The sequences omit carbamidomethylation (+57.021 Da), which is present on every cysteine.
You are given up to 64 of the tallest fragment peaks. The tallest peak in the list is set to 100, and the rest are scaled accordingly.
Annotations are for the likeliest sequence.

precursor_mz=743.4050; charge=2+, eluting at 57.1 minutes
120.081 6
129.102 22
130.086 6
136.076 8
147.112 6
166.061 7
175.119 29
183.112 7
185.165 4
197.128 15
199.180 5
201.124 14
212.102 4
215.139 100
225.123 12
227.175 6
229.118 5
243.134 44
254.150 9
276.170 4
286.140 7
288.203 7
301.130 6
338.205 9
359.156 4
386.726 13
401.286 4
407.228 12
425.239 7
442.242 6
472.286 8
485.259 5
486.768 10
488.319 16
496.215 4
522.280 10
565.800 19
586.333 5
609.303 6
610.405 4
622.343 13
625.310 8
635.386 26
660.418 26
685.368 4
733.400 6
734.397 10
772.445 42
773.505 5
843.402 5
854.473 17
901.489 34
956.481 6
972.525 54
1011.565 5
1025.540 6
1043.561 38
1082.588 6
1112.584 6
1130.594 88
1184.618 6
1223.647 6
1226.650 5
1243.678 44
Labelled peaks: immonium F 120.08, y1 175.12, int. LS-H2O 183.11, int. IL-CO 199.18, int. LS 201.12, a2 215.14, b2-H2O 225.12, int. IL 227.18, b2 243.13, y2 288.20, b3-H2O 338.21, int. SAAE 359.16, y6 2+ 386.73, y3 401.29, b4-H2O 425.24, y7-H2O 2+ 442.24, y8 2+ 486.77, y4 488.32, y9 2+ 522.28, y10 2+ 565.80, y11 2+ 622.34, y5 635.39, p-H2O 2+ 734.40, y6 772.45, y7 901.49, y8 972.53, y9 1043.56, y10-H2O 1112.58, y10 1130.59, y11-NH3 1226.65, y11 1243.68
Top hit: EILSAAEHFSIIR (99%)
Modified residues: none | Formula: C67H108N18O20 | Calculated monoisotopic mass: 1484.7987 Da | Error: -2.2 ppm | Intensity explained: 73% | Organism: Homo sapiens | Precursor neutral mass: 1484.795 Da

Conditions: Species sampled: Homo sapiens. The sample: clinical group: histologically normal; time: fetal; material: ovary; extract: basic reversed-phase peptide fractionation; method: basic reversed-phase fractionation, LTQ Orbitrap Elite; fraction: 15. Protease for the digest: trypsin. Fragmentation was carried out by HCD.